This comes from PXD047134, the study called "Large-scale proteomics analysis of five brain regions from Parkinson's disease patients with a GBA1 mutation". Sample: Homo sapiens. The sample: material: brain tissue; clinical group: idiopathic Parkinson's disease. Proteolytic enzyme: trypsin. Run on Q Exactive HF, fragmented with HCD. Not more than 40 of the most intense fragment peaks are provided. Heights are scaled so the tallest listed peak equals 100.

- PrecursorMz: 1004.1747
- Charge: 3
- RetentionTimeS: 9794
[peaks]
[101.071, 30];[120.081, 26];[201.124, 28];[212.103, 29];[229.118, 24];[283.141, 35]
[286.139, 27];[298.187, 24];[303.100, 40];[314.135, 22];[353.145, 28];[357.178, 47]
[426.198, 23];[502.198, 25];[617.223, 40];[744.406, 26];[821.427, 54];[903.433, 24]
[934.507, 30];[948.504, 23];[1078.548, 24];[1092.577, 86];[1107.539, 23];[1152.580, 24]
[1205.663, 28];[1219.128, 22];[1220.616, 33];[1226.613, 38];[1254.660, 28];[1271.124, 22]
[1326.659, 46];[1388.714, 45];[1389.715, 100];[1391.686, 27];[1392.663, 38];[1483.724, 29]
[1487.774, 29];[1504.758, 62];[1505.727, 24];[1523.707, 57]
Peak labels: nothing assigned
Top candidate: unknown